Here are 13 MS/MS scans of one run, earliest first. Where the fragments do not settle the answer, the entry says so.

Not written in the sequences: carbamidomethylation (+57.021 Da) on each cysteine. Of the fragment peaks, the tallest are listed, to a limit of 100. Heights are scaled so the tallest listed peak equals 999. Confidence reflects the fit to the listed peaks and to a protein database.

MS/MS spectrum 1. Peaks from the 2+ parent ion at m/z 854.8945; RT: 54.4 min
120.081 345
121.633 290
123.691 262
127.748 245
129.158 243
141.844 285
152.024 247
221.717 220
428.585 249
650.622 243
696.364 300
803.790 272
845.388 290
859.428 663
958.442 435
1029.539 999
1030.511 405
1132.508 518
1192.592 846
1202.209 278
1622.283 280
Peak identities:
y6: 696.36
y7: 859.43
y9: 1029.54
y10: 1192.59
Best hit: ANDSEYGLYASVYTR - highly likely, 90%
Elemental formula: C75H109N19O27
Mass error: +0.2 ppm
Explained intensity: 35%
Cleavages seen: 4 of 14
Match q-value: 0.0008

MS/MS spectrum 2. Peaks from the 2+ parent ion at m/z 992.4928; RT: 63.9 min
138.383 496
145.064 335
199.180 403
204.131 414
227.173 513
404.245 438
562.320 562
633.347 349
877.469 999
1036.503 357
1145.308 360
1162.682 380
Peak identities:
a2: 199.18
y2: 204.13
b2: 227.17
y4: 404.25
y6: 562.32
y7: 633.35
y9: 877.47
Best hit: LLEFNQQSM(+15.99)PFASASIGK - highly likely, 90%
Elemental formula: C88H138N22O28S
Mass error: -3.1 ppm
Explained intensity: 66%
Cleavages seen: 6 of 17
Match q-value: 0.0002

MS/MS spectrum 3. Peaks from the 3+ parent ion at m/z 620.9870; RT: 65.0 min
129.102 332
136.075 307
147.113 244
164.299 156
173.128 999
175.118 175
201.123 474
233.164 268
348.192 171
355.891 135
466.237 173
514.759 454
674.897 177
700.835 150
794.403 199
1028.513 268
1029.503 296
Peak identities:
y1-H2O: 129.10
y1: 147.11
a2: 173.13
b2: 201.12
b3: 348.19
y8++: 466.24
y9++: 514.76
y13++: 700.84
y7: 794.40
y9: 1028.51
Best hit: SIFLGTVDPHSDFANLK - highly likely, 90%
Elemental formula: C85H129N21O26
Mass error: -1.4 ppm
Explained intensity: 70%
Cleavages seen: 7 of 16
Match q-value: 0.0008

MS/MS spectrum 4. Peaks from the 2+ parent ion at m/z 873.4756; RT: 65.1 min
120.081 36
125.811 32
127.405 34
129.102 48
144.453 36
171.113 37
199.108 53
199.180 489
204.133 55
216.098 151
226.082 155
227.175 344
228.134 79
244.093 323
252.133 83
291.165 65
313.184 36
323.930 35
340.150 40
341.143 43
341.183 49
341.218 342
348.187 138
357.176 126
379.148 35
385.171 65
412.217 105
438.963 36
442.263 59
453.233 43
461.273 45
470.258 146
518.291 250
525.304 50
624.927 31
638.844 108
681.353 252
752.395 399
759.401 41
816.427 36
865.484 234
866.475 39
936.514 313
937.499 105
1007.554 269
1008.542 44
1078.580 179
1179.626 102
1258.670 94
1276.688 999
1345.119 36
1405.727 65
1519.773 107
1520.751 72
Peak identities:
y1-H2O: 129.10
int. GL: 171.11
int. PT: 199.11
a2: 199.18
y2: 204.13
int. NE-CO: 216.10
int. NE-H2O: 226.08
b2: 227.18
int. IN: 228.13
int. NE: 244.09
y3: 291.17
int. NEP: 341.14
int. PTAA: 341.18
b3: 341.22
y4: 348.19
int. INE: 357.18
int. PTAAA: 412.22
a4: 442.26
b4-NH3: 453.23
y5: 461.27
b4: 470.26
y6: 518.29
int. PTAAAI: 525.30
y14++: 638.84
y7: 681.35
y8: 752.40
y9: 865.48
y10: 936.51
y11: 1007.55
y12: 1078.58
y13: 1179.63
y14-H2O: 1258.67
y14: 1276.69
y15: 1405.73
y16: 1519.77
Best hit: IINEPTAAAIAYGLGSGK - almost certain, 99%
Elemental formula: C78H128N20O25
Mass error: +0.4 ppm
Explained intensity: 88%
Cleavages seen: 15 of 17
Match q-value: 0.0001

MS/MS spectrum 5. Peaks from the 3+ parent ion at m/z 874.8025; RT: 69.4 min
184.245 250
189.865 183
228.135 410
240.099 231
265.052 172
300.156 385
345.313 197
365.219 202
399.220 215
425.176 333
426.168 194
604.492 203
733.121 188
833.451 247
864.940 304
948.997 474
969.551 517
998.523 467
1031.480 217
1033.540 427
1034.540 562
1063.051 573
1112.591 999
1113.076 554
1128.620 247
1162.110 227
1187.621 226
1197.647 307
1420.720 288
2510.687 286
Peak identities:
int. IGG: 228.14
b3: 300.16
b4: 399.22
y16++: 949.00
y17++: 998.52
y18++: 1063.05
y19++: 1112.59
y20++: 1162.11
y21++: 1197.65
Best hit: EVAVVEVPNVRWEDIGGLEEVKR - highly likely, 90%
Elemental formula: C116H188N32O37
Mass error: +1.7 ppm
Explained intensity: 40%
Cleavages seen: 6 of 22
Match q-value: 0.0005

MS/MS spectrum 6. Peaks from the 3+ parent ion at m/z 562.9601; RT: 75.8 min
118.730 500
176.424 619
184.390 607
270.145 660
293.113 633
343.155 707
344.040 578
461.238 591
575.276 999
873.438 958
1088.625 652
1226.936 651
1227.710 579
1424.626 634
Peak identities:
b3-H2O: 270.15
y4: 461.24
y5: 575.28
y8: 873.44
Best hit: TSVLNDALNAINNAEK - about even, 60%

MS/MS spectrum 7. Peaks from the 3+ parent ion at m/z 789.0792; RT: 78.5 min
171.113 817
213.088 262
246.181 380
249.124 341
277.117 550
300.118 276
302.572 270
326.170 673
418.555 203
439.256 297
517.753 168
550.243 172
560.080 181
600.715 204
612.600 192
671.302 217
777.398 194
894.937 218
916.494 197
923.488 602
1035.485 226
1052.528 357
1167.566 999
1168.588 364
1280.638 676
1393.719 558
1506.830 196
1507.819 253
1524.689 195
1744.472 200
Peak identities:
b2: 171.11
int. PD: 213.09
y2: 246.18
int. FE-CO: 249.12
int. FE: 277.12
int. SPD: 300.12
int. PDI: 326.17
int. PDIL: 439.26
y16++: 916.49
y8: 923.49
y9: 1052.53
y10: 1167.57
y11: 1280.64
y12: 1393.72
y13: 1506.83
Best hit: AVFESPDILLLDEPTNHLDVK - highly likely, 90%
Elemental formula: C107H169N25O35
Mass error: -2.3 ppm
Explained intensity: 69%
Cleavages seen: 9 of 20
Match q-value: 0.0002

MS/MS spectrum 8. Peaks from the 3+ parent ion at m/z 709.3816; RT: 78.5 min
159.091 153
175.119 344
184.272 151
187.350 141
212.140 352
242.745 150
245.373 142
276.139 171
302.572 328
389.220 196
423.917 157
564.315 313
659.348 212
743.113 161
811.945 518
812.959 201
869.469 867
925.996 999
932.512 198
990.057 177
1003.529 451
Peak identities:
y1: 175.12
b2-CH4SO: 212.14
b2: 276.14
b3: 389.22
y4: 564.32
y13++: 811.95
y14++: 869.47
y15++: 926.00
y16++: 990.06
Best hit: M(+15.99)KLDYVLALRVEDFLER - highly likely, 90%
Elemental formula: C96H156N24O28S
Mass error: -0.6 ppm
Explained intensity: 62%
Cleavages seen: 6 of 16
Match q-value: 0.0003

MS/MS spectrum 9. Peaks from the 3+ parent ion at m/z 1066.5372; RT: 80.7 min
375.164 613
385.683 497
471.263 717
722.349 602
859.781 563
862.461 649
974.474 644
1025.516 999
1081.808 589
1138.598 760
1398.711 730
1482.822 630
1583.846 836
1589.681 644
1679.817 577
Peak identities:
b3: 375.16
b6: 722.35
y9: 862.46
y10: 1025.52
y11: 1138.60
b14: 1589.68
Best hit: YPNYLAPEPVNSEDPLFLLYTSGSTGKPK - about even, 60%

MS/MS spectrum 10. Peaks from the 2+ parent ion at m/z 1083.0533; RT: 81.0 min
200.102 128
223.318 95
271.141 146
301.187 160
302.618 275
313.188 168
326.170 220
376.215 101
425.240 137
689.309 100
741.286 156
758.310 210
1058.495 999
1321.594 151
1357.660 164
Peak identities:
b3: 200.10
y3: 301.19
b4: 313.19
int. PLD: 326.17
int. PLDV: 425.24
y11: 1058.50
y13: 1357.66
Best hit: AGAIAPLDVWIPAGNTGMEPGK - about even, 60%

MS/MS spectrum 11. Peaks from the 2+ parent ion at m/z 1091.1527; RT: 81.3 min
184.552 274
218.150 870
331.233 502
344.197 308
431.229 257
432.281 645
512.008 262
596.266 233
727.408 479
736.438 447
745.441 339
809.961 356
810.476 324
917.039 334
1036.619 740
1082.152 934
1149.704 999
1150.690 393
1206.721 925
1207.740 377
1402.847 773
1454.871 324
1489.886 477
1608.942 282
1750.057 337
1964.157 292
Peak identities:
y2: 218.15
y3: 331.23
int. PVSF: 431.23
y4: 432.28
b7: 727.41
b15-H2O++: 736.44
b15++: 745.44
b16-H2O++: 809.96
b18-H2O++: 917.04
b10: 1036.62
precursor-H2O++: 1082.15
b11: 1149.70
b12: 1206.72
b14: 1402.85
b15: 1489.89
b19: 1964.16
Best hit: EAGIVTRPVILGPVSFLTLAK - highly likely, 90%
Elemental formula: C102H173N25O27
Mass error: -1.1 ppm
Explained intensity: 75%
Cleavages seen: 9 of 20
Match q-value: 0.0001

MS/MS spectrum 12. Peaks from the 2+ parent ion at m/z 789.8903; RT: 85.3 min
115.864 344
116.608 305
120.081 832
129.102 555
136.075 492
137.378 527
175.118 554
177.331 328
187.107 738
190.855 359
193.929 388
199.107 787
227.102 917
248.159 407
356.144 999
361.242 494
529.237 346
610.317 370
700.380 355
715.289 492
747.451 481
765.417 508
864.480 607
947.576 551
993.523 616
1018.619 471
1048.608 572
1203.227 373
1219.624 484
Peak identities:
imm. F: 120.08
y1-H2O: 129.10
y2: 248.16
int. PEE: 356.14
y3: 361.24
y11++: 610.32
b6: 715.29
y7: 765.42
y8: 864.48
y9: 993.52
y11: 1219.62
Best hit: (-17.03)-QFTPEEVSSMVLTK - highly likely, 90%
Elemental formula: C70H111N15O24S
Mass error: +0.8 ppm
Explained intensity: 42%
Cleavages seen: 6 of 13
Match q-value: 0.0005

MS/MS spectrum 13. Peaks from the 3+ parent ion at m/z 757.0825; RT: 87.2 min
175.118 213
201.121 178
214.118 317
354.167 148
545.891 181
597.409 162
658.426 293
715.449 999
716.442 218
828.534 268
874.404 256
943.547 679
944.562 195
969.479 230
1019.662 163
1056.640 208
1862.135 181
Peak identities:
y1: 175.12
int. VT: 201.12
b2: 214.12
y6: 658.43
y7: 715.45
y8: 828.53
y9: 943.55
y10: 1056.64
Best hit: VNVTIEEAVEEIDIGGVTLLR - highly likely, 90%
Elemental formula: C99H169N25O35
Mass error: +1.9 ppm
Explained intensity: 65%
Cleavages seen: 7 of 20
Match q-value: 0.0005

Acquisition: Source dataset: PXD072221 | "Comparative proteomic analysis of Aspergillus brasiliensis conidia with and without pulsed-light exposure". Taxonomy: Aspergillus brasiliensis CBS 101740. The proteins were cleaved with trypsin. Instrument for these spectra: Q Exactive HF.